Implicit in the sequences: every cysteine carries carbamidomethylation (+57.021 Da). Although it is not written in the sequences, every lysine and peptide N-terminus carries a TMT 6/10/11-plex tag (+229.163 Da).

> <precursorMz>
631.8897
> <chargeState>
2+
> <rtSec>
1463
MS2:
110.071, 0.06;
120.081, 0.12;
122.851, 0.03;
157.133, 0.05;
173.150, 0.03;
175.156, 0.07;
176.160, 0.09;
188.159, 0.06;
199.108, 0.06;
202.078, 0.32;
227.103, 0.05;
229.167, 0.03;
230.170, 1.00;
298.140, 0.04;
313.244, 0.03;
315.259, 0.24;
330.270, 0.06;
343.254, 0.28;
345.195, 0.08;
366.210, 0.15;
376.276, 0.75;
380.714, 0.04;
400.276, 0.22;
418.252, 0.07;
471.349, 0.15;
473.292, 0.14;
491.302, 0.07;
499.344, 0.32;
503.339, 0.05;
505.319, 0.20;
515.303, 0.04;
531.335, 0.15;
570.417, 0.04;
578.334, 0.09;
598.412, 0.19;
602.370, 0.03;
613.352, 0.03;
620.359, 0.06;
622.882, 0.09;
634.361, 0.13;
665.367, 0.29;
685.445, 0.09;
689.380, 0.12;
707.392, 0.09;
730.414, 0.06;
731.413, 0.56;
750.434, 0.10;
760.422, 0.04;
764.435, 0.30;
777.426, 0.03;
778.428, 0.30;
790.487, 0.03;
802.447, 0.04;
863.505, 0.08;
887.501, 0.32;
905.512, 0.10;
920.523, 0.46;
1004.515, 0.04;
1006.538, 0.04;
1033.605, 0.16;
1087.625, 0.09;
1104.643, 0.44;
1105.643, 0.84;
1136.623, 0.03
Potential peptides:
#1 IGVVSSN[+0.9840]K [99%]
Error: +0.1 ppm
Bond coverage: 7 of 7
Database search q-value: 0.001
Neutral mass: 1261.765 Da
Marked peaks: 376.276 [y1] | 491.302 [y2] | 578.334 [y3] | 665.367 [y4] | 764.435 [y5] | 863.505 [y6] | 920.523 [y7] | 343.254 [b1] | 400.276 [b2] | 499.344 [b3] | 598.412 [b4] | 685.445 [b5] | 887.501 [b7] | 473.292 [y2-H2O] | 315.259 [a1] | 471.349 [a3] | 570.417 [a4] | 622.882 [parent-H2O^2] | 230.170 [tag ion]

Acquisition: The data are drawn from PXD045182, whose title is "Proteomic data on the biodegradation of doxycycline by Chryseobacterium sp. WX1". Sample organism: Chryseobacterium sp. P567. Protease used: trypsin. Acquisition: HCD on Orbitrap Exploris 480.